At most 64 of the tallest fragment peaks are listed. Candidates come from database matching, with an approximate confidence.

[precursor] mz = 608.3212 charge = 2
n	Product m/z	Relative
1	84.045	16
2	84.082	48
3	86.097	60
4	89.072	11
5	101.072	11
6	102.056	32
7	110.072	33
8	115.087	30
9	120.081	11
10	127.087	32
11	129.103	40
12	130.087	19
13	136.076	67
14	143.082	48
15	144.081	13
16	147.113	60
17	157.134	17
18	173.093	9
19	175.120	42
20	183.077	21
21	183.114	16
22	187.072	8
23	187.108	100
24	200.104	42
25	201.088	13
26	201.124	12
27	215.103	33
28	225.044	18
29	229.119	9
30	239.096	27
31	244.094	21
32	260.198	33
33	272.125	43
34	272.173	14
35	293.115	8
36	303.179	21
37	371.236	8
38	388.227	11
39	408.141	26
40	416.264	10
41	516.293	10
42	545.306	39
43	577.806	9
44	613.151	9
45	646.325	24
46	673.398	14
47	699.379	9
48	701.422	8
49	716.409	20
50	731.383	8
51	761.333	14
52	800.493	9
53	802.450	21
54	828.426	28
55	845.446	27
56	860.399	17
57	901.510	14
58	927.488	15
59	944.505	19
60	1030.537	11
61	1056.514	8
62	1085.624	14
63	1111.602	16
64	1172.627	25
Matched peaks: y1 +R (175.12) | y2 +Q (303.18) | y3 +L (416.26) | y4 +E (545.31) | y5 +K(carb) (716.41) | y6 +E (845.45) | b2 +AA (143.08) | b3 +E (272.13) | y5-17 (699.38) | y6-17 (828.43) | y7-17 (927.49) | a2 (115.09) | Imm-E-18 (84.05) | Imm-L/I (86.10) | Imm-Q (101.07) | Imm-E (102.06)
Possible sequences: {"AAEVEK(carb)ELQR": "90%"}
Mods: carbamylation on K6
Molecular formula: C50H86N16O19
Theoretical neutral mass: 1214.6255 Da
Explained intensity: 30%
Cleavages seen: 8 of 9
Measured neutral mass: 1214.628 Da
Residues whose order the peaks leave open: none

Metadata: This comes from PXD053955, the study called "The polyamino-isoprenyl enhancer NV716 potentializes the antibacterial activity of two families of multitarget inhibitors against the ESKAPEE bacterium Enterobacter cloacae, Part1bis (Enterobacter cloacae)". Sample: Enterobacter cloacae. Sample details: strain: ATCC 23355; material: cell lysate; extract: streptavidin enrichment of click-labelled proteins. The enzyme used for digestion was trypsin. MS used: Q Exactive Plus. Fragment peaks have been charge-reduced to 1+ wherever their charge could be determined.